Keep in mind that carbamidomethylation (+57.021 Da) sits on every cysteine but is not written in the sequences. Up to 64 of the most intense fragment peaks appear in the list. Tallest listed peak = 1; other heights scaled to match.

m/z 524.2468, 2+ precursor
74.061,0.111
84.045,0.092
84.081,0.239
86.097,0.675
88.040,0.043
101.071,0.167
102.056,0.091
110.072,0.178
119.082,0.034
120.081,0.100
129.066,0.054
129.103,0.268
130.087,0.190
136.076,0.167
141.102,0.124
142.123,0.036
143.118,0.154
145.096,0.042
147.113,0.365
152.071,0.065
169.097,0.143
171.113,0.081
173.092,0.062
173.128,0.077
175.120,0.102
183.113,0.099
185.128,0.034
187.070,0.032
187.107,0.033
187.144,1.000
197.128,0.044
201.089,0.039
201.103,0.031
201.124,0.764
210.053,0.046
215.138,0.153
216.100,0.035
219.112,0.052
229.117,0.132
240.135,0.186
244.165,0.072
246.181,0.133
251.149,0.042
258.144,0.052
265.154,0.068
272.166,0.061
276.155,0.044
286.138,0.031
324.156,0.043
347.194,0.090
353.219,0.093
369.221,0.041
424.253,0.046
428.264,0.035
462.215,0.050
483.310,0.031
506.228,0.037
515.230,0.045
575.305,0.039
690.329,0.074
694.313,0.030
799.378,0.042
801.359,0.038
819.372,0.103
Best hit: DLEDLDAEK - very high
PTMs: none; Calculated mass: 1046.4768 Da; Bonds covered: 7 of 8; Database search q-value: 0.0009; From protein: Large ribosomal subunit protein mL54 (mrpl-54, O17839); Protein positions: 86-94; Species: Caenorhabditis elegans; Precursor neutral mass: 1046.479 Da; Order not fixed by the main ion series: D1-L2
Fragment assignments: 147.113 is y1 | 276.155 is y2 | 347.194 is y3 | 462.215 is y4 | 575.305 is y5 | 690.329 is y6 | 819.372 is y7 | 229.117 is b2 | 129.103 is y1-H2O | 130.087 is y1-NH3 | 258.144 is y2-H2O | 801.359 is y7-H2O | 88.040 is a1 | 201.124 is a2 | 515.230 is precursor-H2O 2+ | 84.045 is imm(E-H2O) | 84.081 is imm(K-NH3) | 86.097 is imm(L/I) | 102.056 is imm(E)

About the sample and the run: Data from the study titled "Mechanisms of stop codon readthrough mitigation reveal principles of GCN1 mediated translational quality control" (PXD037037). Organisms in this study: Caenorhabditis elegans and Homo sapiens. Protein digestion was performed with trypsin. The instrument in this experiment was Q Exactive HF; ions were fragmented by HCD.